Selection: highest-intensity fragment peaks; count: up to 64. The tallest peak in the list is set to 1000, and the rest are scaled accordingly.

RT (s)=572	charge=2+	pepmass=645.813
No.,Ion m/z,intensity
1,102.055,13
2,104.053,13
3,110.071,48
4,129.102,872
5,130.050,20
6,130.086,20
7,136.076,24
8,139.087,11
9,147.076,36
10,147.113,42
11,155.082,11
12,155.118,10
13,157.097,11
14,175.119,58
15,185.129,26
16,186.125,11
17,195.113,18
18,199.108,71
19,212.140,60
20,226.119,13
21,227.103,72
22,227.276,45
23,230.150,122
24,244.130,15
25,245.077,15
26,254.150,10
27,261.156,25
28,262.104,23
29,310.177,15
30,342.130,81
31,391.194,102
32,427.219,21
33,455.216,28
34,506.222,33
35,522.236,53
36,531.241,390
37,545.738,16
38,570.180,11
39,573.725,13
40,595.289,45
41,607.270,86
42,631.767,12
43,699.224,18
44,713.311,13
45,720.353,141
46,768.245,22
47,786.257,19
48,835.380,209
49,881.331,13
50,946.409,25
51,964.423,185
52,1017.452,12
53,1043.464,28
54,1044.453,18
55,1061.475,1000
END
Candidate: TKPEDLTDSER
Match probability: 99%
Runners-up: none found
Share of listed intensity explained: 66% | Cleavages seen: 9 of 10 | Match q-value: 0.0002 | Neutral mass: 1289.611 Da | Specificity: one end was not made by the enzyme
Peaks accounted for: 1061.475 y9, 531.241 y9^2, 835.380 y7, 964.423 y8, 720.353 y6, 230.150 b2, 391.194 y3, 607.270 y5, 342.130 internal PED, 227.103 internal PE, 199.108 internal PE-CO, 212.140 b2-H2O, 175.119 y1, 522.236 y9-H2O^2, 595.289 y10^2, 506.222 y4, 455.216 internal PEDL, 1043.464 y9-H2O, 946.409 y8-H2O, 1044.453 y9-NH3, 310.177 b3-NH3, 245.077 internal ED, 102.055 immonium E

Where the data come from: Proteolysis: trypsin. The experiment used HCD for fragmentation.